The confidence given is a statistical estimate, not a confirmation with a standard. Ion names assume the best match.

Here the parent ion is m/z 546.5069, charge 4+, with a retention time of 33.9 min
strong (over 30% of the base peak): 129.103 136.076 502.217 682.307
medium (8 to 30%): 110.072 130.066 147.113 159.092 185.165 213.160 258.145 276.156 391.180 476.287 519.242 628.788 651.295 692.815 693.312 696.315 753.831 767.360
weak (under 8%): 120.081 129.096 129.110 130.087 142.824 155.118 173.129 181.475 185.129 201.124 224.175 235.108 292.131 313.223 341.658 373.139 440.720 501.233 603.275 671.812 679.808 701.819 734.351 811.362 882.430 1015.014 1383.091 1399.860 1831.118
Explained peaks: 147.113 (y1 +K); 276.156 (y2 +E); 391.180 (y3 +D); 519.242 (y4 +Q); 682.307 (y5 +Y); 341.658 (y5^2+); 882.430 (y7 +TV); 603.275 (y9^2+ +HW); 696.315 (y11^2+ +GE); 753.831 (y12^2+ +D); 313.223 (b3 +KLA); 476.287 (b4 +Y); 651.295 (b11^2+); 701.819 (b12^2+ +T); 501.233 (b13^3+ +V); 129.103 (y1-18); 130.087 (y1-17); 258.145 (y2-18); 130.066 (y2-17^2+); 502.217 (y4-17); 224.175 (b2-18); 692.815 (b12-18^2+); 693.312 (b12-17^2+); 173.129 (internal TV-28); 185.129 (internal LA); 201.124 (internal TV); 235.108 (internal AY); 292.131 (internal YQ); 110.072 (imm H); 136.076 (imm Y); 159.092 (imm W)
Candidate: KLAYSNDGEHWTVYQDEK
Posterior probability: 99%
Modifications: none
Elemental formula: C97H139N25O33
Monoisotopic mass: 2181.9967 Da
Share of listed intensity explained: 80%
Source protein: EGF-like repeat and discoidin I-like domain-containing protein 3 (EDIL3, O43854)
Protein positions: 409-426
Neutral mass: 2181.998 Da
Stretches of unproven order: K1-A3, S5-N6, G8-E9, H10-W11

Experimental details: This one is from Homo sapiens. Fragmentation type: HCD.